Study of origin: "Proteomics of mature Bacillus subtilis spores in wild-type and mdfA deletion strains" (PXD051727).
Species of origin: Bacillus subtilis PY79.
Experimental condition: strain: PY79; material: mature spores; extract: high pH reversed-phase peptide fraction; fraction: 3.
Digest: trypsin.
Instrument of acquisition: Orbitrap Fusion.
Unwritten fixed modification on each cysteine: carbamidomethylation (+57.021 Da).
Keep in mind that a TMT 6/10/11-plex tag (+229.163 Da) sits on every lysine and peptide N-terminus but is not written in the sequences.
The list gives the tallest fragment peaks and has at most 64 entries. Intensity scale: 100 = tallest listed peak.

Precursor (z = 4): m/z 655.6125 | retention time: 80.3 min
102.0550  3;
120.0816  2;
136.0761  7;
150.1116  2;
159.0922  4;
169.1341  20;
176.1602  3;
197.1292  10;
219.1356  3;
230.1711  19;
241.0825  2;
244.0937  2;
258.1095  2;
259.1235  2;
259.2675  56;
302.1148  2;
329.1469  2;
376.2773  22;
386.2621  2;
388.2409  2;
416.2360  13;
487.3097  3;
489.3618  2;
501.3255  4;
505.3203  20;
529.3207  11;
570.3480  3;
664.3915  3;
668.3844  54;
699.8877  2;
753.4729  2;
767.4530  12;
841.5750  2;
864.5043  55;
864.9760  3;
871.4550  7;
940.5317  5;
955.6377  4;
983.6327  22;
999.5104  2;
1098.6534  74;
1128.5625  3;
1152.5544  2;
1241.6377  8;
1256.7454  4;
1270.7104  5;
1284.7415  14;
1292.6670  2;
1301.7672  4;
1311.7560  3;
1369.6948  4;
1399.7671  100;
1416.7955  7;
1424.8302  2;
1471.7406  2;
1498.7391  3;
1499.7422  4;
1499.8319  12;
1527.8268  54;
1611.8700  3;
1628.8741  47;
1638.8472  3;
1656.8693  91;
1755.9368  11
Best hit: GELPKDWDQEVPVYEK
Probability correct: 0.99
Could also be: none
PTMs: only the fixed ones; Theoretical neutral mass: 2618.4201 Da; Share of listed intensity explained: 83%; Bonds covered: 13 of 15; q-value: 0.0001; From protein: Transketolase (tkt, P45694); Location: 335-350; Species: Bacillus subtilis; Precursor neutral mass: 2618.421 Da
Peak assignments:
102.0550: immonium E
136.0761: immonium Y
159.0922: immonium W
169.1341: internal-VP-CO
197.1292: internal-VP
230.1711: cleaved tag
244.0937: internal-DQ
258.1095: internal-QE
302.1148: internal-DW
376.2773: y1
388.2409: a2
416.2360: b2
487.3097: y2-H2O
501.3255: a3
505.3203: y2
529.3207: b3
570.3480: internal-PKD
668.3844: y3
767.4530: y4
864.5043: y5
871.4550: internal-PKDWD
955.6377: a5
983.6327: b5
999.5104: internal-PKDWDQ
1098.6534: b6
1256.7454: a7
1284.7415: b7
1399.7671: b8
1499.8319: a9
1527.8268: b9
1628.8741: a10
1638.8472: b10-H2O
1656.8693: b10
1755.9368: b11